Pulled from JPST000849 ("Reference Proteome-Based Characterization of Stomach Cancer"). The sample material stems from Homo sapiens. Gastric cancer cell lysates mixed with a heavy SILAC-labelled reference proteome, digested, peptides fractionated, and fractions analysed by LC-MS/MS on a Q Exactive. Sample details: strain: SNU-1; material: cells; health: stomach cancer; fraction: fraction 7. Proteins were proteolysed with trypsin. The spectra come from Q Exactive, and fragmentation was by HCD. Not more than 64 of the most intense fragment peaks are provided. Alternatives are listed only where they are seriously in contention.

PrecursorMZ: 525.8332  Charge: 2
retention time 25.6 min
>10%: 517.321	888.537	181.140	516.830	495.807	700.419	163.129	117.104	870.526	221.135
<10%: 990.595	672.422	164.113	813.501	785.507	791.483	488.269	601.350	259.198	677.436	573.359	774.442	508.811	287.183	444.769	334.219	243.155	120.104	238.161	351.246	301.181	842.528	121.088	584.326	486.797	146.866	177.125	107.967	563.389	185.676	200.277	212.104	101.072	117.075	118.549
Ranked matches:
* R[Label:13C(6)]PNNLVIGR[Label:13C(6)]	99%
Elemental formula: C32[13C]12H79N17O12
Precursor error: +2.1 ppm
Backbone bonds with an ion: 8 of 8
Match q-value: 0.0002
Stretches of unproven order: none
Peaks accounted for:
y1-H2O: 163.13
y1-NH3: 164.11
y1: 181.14
int. PN: 212.10
y2-NH3: 221.14
y2: 238.16
b2-NH3: 243.16
b5++: 301.18
y3-NH3: 334.22
y3: 351.25
y8++: 444.77
b4: 488.27
precursor-H2O++: 516.83
precursor-NH3++: 517.32
y5: 563.39
a5: 573.36
b5-NH3: 584.33
b5: 601.35
a6: 672.42
y6: 677.44
b6: 700.42
a7: 785.51
y7: 791.48
b7: 813.50
a8: 842.53
b8: 870.53
y8: 888.54